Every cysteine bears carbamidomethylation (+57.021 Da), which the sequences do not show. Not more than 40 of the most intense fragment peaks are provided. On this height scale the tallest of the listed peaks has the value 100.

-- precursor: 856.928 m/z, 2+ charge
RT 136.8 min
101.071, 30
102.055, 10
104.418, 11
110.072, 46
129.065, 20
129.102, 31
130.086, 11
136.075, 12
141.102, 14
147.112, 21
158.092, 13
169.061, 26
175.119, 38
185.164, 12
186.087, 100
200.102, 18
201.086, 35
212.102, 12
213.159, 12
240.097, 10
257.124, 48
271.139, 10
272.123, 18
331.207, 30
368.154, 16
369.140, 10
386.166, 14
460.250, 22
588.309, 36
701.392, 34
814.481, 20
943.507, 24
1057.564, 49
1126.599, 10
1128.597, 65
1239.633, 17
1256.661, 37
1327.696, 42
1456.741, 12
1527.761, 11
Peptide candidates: {"GQAEAQANELLQEGVR": 0.99}
Matched intensity: 79% | Bond coverage: 13 of 15 | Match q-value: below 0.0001 | Protein match: PF11924 family protein (L490_4966, A0ABR4RGZ7) | Precursor neutral mass: 1711.841 Da
Peaks accounted for: {"101.071": "immonium Q", "102.055": "immonium E", "158.092": "a2", "169.061": "b2-NH3", "175.119": "y1", "186.087": "b2", "200.102": "internal QA", "201.086": "internal AE", "240.097": "b3-NH3", "257.124": "b3", "271.139": "internal AQA", "272.123": "internal AEA", "331.207": "y3", "368.154": "b4-H2O", "369.140": "b4-NH3", "386.166": "b4", "460.250": "y4", "588.309": "y5", "701.392": "y6", "814.481": "y7", "943.507": "y8", "1057.564": "y9", "1128.597": "y10", "1239.633": "y11-NH3", "1256.661": "y11", "1327.696": "y12", "1456.741": "y13", "1527.761": "y14"}

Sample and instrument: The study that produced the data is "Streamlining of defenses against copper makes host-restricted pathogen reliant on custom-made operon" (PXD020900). Organism of origin: Bordetella bronchiseptica. The sample: material: cells; medium: Stainer-Scholte medium. Peptides were produced with trypsin as the protease. The experiment used Q Exactive as its mass spectrometer.